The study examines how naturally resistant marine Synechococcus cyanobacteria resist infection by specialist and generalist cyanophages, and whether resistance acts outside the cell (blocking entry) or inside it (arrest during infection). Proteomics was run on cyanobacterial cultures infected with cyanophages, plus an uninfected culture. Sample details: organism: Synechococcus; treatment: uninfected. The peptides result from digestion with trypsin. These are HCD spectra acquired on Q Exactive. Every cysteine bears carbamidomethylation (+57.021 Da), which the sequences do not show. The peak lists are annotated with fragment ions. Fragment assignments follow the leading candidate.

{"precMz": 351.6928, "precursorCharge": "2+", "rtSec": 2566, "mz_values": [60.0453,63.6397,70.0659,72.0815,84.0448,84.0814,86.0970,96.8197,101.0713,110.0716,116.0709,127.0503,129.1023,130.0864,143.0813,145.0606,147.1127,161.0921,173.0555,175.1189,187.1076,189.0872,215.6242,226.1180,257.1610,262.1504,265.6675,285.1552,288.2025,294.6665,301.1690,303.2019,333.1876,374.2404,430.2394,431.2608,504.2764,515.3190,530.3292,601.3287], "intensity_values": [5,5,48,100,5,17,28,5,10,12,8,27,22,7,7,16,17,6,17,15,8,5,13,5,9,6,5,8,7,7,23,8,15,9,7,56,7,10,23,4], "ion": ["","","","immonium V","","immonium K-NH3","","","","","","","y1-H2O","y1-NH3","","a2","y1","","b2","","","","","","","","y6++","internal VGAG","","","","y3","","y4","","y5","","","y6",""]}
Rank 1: GDVGAGVK
How sure: 99%
PTMs: none
Formula: C29H51N9O11
Monoisotopic mass: 701.3708 Da
Error: +0.3 ppm
Matched intensity: 50%
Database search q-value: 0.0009
Residues the ladder does not order: G1-D2, G6-V7